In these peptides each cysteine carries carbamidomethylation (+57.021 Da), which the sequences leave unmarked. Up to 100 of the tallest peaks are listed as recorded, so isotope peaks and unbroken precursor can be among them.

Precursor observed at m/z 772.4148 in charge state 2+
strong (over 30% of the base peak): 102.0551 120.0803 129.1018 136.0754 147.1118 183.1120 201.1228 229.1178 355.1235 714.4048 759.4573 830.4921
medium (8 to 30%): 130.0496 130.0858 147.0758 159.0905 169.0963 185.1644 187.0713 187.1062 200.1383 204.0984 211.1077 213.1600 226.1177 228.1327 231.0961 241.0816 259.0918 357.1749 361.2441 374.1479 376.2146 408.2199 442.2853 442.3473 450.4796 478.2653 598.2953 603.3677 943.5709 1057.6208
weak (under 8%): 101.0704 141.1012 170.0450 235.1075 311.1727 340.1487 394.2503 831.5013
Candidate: EVEENLAGVIETLK
Assignment confidence: very high, 99%
Modifications: none
Chemical formula: C67H114N16O25
Monoisotopic mass: 1542.8141 Da
Mass error: +0.6 ppm
Cleavages seen: 8 of 13
Protein match: Endonuclease/exonuclease/phosphatase domain-containing protein (HMPREF9195_01522, A0AA87NLS0)
Residues: 99-112
Assignments:
m/z 147.11: y1
m/z 361.24: y3
m/z 603.37: y5
m/z 759.46: y7
m/z 830.49: y8
m/z 943.57: y9
m/z 1057.62: y10
m/z 229.12: b2
m/z 129.10: y1-H2O
m/z 130.09: y1-NH3
m/z 211.11: b2-H2O
m/z 340.15: b3-H2O
m/z 102.06: a1
m/z 201.12: a2
m/z 228.13: int AGV
m/z 357.17: int ENL
m/z 831.50: y8 13C

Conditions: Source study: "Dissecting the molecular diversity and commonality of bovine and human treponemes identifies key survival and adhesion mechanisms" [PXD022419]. The proteins were cleaved with trypsin. Spectra from Q Exactive.